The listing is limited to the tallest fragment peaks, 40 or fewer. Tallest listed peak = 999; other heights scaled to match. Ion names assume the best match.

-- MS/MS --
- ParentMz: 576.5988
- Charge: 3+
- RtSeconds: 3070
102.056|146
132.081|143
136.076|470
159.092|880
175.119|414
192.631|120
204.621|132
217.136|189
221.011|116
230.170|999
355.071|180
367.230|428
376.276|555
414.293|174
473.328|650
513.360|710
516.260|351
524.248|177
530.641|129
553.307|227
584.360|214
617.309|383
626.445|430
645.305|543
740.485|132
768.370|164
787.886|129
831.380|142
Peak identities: 175.119 (y1 +R); 524.248 (y4 +EGY); 768.370 (y6 +MI); 516.260 (b3 +(tmt)-DNG); 645.305 (b4 +E); 831.380 (b5 +W); 617.309 (a4); 102.056 (immonium E); 136.076 (immonium Y); 159.092 (immonium W); 230.170 (intact tag)
Possible sequences: {"(tmt)-DNGEWEMIEGYR": "firm"}
Chemical formula: C72[13C]4H111N18[15N]O25S | Monoisotopic mass: 1726.7824 Da | Precursor mass error: -4.5 ppm | Explained intensity: 50% | Protein match: Glutamate dehydrogenase 1, mitochondrial (glud1a, Q6NZ29) | Observed mass: 1726.775 Da | Residues whose order the peaks leave open: D1-G3, M7-I8, E9-Y11

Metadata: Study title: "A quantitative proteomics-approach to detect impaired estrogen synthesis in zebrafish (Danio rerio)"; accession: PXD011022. The material is from Danio rerio. Sample details: material: testis; time: 21 days exposure. Enzyme: trypsin. Data were collected on Q Exactive.